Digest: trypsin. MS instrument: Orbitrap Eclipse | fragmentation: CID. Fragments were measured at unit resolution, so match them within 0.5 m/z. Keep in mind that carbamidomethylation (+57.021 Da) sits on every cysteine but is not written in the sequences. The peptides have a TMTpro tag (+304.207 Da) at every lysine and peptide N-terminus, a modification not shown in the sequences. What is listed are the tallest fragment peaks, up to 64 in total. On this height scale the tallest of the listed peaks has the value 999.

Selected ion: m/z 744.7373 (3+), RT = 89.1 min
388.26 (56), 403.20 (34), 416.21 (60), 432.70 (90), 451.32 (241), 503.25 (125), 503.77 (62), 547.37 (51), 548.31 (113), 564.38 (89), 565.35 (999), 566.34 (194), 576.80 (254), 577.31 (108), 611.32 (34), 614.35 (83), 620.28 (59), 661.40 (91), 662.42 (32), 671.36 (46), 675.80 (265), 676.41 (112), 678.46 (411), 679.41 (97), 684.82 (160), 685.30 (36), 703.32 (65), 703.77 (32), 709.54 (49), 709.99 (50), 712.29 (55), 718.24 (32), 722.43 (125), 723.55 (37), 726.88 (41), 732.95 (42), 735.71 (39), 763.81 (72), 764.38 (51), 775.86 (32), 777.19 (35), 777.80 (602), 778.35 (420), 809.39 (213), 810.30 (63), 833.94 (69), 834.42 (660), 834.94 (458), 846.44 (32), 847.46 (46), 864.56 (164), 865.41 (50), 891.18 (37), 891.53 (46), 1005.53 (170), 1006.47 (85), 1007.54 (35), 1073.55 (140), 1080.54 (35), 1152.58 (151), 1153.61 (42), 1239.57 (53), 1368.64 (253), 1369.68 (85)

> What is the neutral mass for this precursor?
2231.190 Da, from (m/z − 1.00728) × 3.

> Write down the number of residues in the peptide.
The peptide has 14 residues.

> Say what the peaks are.
451.32 y1 +K | 565.35 y2 +N | 678.46 y3 +I | 864.56 y4 +W | 432.70 y4++ | 1080.54 y6 +SE | 614.35 y7++ +F | 712.29 y9++ +PV | 722.43 b4 | 809.39 b5 +S | 1005.53 b7 +PV | 503.25 b7++ | 1152.58 b8 +F | 576.80 b8++ | 1239.57 b9 +S | 620.28 b9++ | 1368.64 b10 +E | 684.82 b10++ | 777.80 b11++ +W | 834.42 b12++ +I | 891.53 b13++ +N | 547.37 y2-H2O | 548.31 y2-NH3 | 661.40 y3-NH3 | 847.46 y4-NH3 | 611.32 b9-H2O++ | 675.80 b10-H2O++ | 662.42 y3-NH3 isotope | 679.41 y3 isotope | 723.55 b4 isotope | 810.30 b5 isotope | 865.41 y4 isotope | 1006.47 b7 isotope | 1153.61 b8 isotope | 1369.68 b10 isotope

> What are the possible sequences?
GMTQSPVFSEWINK 99%

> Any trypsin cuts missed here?
It has none.